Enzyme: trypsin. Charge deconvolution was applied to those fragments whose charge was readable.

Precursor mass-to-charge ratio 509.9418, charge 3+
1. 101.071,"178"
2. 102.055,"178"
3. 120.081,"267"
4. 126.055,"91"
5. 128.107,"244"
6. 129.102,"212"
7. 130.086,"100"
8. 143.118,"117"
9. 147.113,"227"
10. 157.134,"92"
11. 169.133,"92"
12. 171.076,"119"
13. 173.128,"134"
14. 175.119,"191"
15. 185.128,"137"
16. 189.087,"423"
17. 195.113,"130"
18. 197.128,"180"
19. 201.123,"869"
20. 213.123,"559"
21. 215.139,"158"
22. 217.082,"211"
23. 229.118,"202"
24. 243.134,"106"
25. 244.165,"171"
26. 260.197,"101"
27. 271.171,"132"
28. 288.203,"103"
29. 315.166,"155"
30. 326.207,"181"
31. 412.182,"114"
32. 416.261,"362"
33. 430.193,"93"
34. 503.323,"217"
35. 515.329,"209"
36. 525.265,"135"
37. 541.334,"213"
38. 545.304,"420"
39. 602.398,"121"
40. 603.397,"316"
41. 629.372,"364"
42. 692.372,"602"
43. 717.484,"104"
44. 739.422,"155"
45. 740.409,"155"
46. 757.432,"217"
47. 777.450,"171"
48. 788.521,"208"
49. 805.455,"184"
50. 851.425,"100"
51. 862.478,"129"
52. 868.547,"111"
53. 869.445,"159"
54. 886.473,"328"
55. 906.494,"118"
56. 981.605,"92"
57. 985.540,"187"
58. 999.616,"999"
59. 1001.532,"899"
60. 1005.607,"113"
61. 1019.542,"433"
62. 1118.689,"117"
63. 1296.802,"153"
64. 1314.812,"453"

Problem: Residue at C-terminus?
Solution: Arginine, symbol R.

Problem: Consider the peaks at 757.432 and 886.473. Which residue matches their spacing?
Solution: Peak-to-peak difference 129.041; matches glutamate (E), residue mass 129.043.

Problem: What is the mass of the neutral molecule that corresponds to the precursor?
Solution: Multiplying (m/z − 1.00728) by 3 gives a neutral mass of 1526.804 Da.

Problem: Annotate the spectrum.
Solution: 201.123 a2+, 629.372 y5+, 416.261 y3+, 886.473 y7+, 757.432 y6+, 515.329 y4+, 229.118 b2+, 175.119 y1+, 985.540 y8+, 101.071 imm(Q), 102.055 imm(E), 869.445 y7-NH3+, 315.166 a3+, 740.409 y6-NH3+, 525.265 b5-H2O+, 412.182 b4-H2O+, 288.203 y2+, 430.193 b4+

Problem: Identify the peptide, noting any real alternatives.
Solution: DINSLVEQNVQLR
Confidence in the match: 0.99

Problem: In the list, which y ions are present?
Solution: y1, y2, y3, y4, y5, y6, y7 and y8.

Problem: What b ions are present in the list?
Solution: b2 and b4.

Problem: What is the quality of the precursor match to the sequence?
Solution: Taking 509.9424 as the calculated m/z, the error equals -1.1 ppm.